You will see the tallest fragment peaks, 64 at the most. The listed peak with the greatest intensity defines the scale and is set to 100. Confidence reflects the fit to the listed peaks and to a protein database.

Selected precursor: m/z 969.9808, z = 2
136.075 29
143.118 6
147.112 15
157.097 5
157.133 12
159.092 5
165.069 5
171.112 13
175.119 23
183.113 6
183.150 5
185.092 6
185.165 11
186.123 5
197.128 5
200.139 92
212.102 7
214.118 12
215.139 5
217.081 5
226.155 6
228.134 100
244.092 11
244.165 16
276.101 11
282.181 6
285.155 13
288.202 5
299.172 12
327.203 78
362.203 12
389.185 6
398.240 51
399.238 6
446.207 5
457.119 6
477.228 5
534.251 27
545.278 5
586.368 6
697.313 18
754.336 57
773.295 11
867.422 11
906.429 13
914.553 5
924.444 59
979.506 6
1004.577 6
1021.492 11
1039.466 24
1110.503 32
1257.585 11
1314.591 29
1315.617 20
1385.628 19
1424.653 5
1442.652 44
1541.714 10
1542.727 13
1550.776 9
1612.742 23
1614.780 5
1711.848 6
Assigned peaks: 136.075 -> immonium Y, 143.118 -> internal-VA-CO, 147.112 -> y1, 157.097 -> internal-VG, 171.112 -> internal-VA, 200.139 -> a2, 228.134 -> b2, 244.092 -> internal-ADG, 285.155 -> internal-VGAG, 299.172 -> internal-AVGA, 327.203 -> b3, 362.203 -> y3, 398.240 -> b4, 477.228 -> y4, 534.251 -> y5, 697.313 -> y6, 754.336 -> y7, 867.422 -> y8, 906.429 -> y9-H2O, 924.444 -> y9, 1039.466 -> y10, 1110.503 -> y11, 1257.585 -> y12, 1314.591 -> y13, 1385.628 -> y14, 1424.653 -> y15-H2O, 1442.652 -> y15, 1541.714 -> y16, 1542.727 -> y16 13C, 1612.742 -> y17
Putative IDs:
1) NIVAVGAGFADGLGYGDNTK (near certain)
Mods: none
Formula: C85H131N23O29
Cleavages seen: 17 of 19
Protein: Glycerol-3-phosphate dehydrogenase [NAD(+)] (DPMN_078479, A0A9D4BQ97)
Measured neutral mass: 1937.947 Da
Order taken from the database: N1-I2, N18-T19

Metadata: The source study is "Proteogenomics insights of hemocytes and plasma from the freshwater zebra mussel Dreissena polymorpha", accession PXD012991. The sample originates from Dreissena polymorpha. Proteins were digested with trypsin. The experiment used Q Exactive as its mass spectrometer.